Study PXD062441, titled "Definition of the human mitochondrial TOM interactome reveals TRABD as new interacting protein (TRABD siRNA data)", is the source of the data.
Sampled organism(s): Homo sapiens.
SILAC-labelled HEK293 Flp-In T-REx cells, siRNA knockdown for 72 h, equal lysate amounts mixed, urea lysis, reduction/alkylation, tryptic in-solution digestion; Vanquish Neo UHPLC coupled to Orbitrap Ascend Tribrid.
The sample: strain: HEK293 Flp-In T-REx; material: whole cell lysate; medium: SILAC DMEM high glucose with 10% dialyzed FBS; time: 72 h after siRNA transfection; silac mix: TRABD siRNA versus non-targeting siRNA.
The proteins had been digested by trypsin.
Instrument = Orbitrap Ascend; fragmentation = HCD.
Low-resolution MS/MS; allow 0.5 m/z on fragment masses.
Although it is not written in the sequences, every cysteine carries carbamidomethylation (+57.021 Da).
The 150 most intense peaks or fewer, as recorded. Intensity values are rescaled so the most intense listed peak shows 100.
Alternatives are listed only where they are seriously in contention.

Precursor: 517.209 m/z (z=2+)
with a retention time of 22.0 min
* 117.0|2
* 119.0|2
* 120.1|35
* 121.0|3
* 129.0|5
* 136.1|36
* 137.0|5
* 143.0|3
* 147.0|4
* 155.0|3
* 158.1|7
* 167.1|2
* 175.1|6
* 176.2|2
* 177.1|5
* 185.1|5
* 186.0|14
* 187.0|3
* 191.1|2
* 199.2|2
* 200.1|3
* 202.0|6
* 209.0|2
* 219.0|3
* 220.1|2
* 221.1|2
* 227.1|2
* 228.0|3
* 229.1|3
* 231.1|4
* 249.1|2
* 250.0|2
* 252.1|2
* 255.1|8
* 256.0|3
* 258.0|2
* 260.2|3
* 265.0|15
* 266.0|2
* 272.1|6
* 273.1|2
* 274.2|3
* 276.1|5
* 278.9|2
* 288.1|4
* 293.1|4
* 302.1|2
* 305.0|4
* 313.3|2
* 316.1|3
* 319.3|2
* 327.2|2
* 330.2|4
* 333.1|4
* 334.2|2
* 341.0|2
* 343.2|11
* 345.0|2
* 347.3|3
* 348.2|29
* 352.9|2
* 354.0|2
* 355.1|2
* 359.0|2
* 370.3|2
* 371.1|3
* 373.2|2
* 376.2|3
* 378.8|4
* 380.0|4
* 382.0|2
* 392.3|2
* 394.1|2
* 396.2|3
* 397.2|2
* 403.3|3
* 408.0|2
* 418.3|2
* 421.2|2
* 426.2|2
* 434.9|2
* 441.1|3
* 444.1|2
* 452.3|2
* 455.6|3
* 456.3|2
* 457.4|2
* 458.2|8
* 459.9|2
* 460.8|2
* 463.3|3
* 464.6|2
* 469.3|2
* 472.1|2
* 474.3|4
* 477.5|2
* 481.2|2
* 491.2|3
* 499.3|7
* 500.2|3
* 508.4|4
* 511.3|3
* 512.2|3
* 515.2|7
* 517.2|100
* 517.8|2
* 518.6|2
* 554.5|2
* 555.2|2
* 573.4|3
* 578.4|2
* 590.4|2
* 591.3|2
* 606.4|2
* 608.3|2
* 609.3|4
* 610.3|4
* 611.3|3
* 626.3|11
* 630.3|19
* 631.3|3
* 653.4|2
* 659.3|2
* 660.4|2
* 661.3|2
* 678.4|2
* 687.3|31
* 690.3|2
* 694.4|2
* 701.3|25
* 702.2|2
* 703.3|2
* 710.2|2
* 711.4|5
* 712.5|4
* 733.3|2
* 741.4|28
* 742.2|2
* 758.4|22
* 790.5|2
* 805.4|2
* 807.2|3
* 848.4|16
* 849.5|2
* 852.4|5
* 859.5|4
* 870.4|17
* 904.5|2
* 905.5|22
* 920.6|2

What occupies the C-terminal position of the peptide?
R, arginine.

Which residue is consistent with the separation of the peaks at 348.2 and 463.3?
The peaks are 115.1 apart, matching aspartate (D) with residue mass 115.0.

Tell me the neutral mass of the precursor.
The expression (m/z − 1.00728) × 2 evaluates to 1032.403 Da.

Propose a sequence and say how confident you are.
1. YEDYDYR[+10.0083] (prob. 99%)

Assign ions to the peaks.
185.1 y1; 265.0 a2; 293.1 b2; 330.2 y2-18; 348.2 y2; 380.0 a3; 463.3 y3; 508.4 precursor-18^2+; 608.3 y4-18; 626.3 y4; 741.4 y5; 852.4 y6-18; 870.4 y6

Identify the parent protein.
Transformer-2 protein homolog alpha (TRA2A, Q13595), residues 249 to 255.

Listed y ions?
y1, y2, y3, y4, y5 and y6.